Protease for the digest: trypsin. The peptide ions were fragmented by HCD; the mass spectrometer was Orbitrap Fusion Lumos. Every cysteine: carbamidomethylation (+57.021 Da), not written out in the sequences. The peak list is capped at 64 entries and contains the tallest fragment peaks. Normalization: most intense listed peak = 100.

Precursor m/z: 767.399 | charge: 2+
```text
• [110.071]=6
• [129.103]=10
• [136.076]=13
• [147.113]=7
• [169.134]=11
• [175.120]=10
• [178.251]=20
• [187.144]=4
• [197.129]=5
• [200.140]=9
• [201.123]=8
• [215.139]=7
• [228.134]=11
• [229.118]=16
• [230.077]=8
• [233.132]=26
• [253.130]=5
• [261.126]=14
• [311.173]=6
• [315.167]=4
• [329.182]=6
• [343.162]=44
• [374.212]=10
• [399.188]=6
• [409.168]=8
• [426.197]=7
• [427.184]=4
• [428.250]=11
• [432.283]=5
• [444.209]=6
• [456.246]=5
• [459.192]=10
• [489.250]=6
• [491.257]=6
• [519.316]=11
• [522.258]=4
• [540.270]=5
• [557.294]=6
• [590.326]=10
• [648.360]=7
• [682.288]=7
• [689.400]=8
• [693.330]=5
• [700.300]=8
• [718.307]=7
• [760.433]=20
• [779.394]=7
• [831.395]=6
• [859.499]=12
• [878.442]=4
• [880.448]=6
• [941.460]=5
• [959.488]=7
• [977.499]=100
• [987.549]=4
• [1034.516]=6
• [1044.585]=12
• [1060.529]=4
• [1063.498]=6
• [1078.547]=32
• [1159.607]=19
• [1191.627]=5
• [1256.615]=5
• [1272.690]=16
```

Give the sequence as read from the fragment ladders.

The precursor has m/z 767.399 and charge 2+, which gives a neutral mass of 1532.783 Da.

Start at 19.018 (water plus a proton) and follow the y series from the C-terminus:
y1 147.113: +128.095 = K
y 432.283: +285.170 = a gap, left open
y 519.316: +87.033 = S
y 648.360: +129.044 = E
y 779.394: +131.034 = M
y 880.448: +101.054 = T
y 977.499: +97.051 = P
y 1078.547: +101.048 = T
y 1191.627: +113.080 = L/I
From: last y ion; to: whole peptide (MH+); difference: 342.16 = a gap consistent with R + W

In the b series, reading runs from the N-terminus and begins at a proton (1.007):
b2 229.118: +228.111 = a gap consistent with D + L/I, or E + V, or M + P
b3 343.162: +114.044 = N
b4 456.246: +113.084 = L/I
b5 557.294: +101.048 = T

Reading, N- to C-terminus: {228.111}NLTPTMES{285.170}K (unresolved stretches are given as masses). Read L as L or I.

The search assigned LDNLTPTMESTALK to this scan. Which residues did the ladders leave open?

LD weighs 228.111, for the gap of 228.111.
TAL weighs 285.169, for the gap of 285.170.
Whole peptide: calculated 1532.776 Da, measured 1532.783.

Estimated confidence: 99%
Ion assignments: 129.103 = y1-H2O, 147.113 = y1, 187.144 = int. LT-CO, 197.129 = int. LT-H2O, 200.140 = int. NL-CO, 201.123 = a2, 215.139 = int. LT, 228.134 = int. NL, 229.118 = b2, 230.077 = int. DN, 311.173 = int. NLT-H2O, 315.167 = a3, 329.182 = int. NLT, 343.162 = b3, 428.250 = a4, 432.283 = y4, 444.209 = int. DNLT, 456.246 = b4, 459.192 = int. PTME, 489.250 = y9++, 519.316 = y5, 540.270 = b5-NH3, 557.294 = b5, 648.360 = y6, 779.394 = y7, 880.448 = y8, 959.488 = y9-H2O, 977.499 = y9, 1060.529 = y10-H2O, 1078.547 = y10, 1191.627 = y11